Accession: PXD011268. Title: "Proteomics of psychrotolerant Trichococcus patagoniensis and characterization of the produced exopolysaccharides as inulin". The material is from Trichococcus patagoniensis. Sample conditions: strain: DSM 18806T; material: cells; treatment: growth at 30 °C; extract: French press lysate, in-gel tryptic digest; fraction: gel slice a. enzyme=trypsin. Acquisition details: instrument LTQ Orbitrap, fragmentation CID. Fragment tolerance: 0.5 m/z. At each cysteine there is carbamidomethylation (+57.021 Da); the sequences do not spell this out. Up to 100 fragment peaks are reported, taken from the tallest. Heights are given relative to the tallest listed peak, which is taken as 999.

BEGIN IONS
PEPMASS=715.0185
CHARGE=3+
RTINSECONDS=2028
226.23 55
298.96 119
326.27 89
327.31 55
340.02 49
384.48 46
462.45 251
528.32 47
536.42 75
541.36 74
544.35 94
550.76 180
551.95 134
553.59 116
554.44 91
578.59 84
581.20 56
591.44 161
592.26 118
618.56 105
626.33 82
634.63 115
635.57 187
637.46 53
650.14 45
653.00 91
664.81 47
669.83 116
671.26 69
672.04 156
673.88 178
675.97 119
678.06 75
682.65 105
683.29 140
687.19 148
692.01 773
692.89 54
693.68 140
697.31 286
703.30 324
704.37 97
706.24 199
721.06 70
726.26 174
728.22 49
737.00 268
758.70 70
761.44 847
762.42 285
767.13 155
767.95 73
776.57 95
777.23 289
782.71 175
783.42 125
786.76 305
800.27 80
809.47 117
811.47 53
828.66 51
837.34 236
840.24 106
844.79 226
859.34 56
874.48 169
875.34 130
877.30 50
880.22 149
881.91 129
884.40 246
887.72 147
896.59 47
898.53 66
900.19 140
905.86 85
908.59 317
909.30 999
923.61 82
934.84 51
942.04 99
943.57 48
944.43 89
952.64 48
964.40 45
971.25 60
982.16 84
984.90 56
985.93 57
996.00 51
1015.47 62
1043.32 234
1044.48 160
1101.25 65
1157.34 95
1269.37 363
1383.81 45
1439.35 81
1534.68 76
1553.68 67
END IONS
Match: YYGSTVEKDPEIGIEWTR (99%)
Modifications: none | Elemental formula: C97H143N23O32 | Monoisotopic mass: 2142.0269 Da | Error: +3.1 ppm | Explained intensity: 43% | Backbone bonds with an ion: 11 of 17 | Protein's organism: Trichococcus patagoniensis | Precursor neutral mass: 2142.034 Da | Order taken from the database: G3-S4, K8-D9, P10-E11, G13-I14, W16-T17
Fragment ions: y3 at 462.45; y9++ at 550.76; y4 at 591.44; b11-H2O++ at 626.33; b11++ at 635.57; b6 at 671.26; b12++ at 692.01; y12++ at 737.00; y6 at 761.44; y6 isotope at 762.42; b14++ at 777.23; y13++ at 786.76; b7 at 800.27; y14++ at 837.34; y7 at 874.48; y16++ at 909.30; b17++ at 984.90; b9 at 1043.32; b9 isotope at 1044.48; b11 at 1269.37; b14-H2O at 1534.68